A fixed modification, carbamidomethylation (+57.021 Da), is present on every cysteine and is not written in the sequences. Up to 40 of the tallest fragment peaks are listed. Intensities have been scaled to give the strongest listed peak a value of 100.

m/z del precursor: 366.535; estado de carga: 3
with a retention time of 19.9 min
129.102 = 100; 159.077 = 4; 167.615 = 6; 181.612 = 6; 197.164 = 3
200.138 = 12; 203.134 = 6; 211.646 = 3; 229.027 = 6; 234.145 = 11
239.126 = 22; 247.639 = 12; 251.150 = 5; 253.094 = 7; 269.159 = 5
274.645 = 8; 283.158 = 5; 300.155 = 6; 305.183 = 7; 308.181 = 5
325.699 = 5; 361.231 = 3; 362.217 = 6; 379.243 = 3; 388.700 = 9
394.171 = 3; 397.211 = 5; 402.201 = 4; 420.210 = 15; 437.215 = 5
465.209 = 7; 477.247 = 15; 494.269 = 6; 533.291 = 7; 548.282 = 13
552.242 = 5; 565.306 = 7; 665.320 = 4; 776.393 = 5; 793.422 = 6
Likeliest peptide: KLHDALDAKS, probability 99%
Chemical formula: C47H80N14O16; Calculated monoisotopic mass: 1096.5877 Da; Bond coverage: 6 of 9; Protein's organism: Homo sapiens; Precursor neutral mass: 1096.583 Da
Annotated peaks: 181.612 (b3-NH3++), 200.138 (internal-AK), 234.145 (y2), 239.126 (b4-NH3++), 247.639 (b4++), 251.150 (internal-LH), 253.094 (internal-HD), 274.645 (b5-NH3++), 283.158 (b5++), 300.155 (internal-DAL), 305.183 (y3), 361.231 (b3-H2O), 362.217 (b3-NH3), 379.243 (b3), 388.700 (b7-NH3++), 397.211 (b7++), 402.201 (y4-H2O), 420.210 (y4), 437.215 (internal-LHDA), 477.247 (b4-NH3), 494.269 (b4), 533.291 (y5), 548.282 (b5-NH3), 565.306 (b5), 776.393 (b7-NH3), 793.422 (b7)

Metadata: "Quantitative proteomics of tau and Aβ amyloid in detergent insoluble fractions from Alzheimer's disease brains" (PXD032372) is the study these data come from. In terms of species, the sample is from Homo sapiens. Experimental condition: material: frontal cortex; clinical group: Alzheimer's disease. For digestion, Lys-N was used. Mass spectrometer: Orbitrap Eclipse. Fragmentation method: HCD.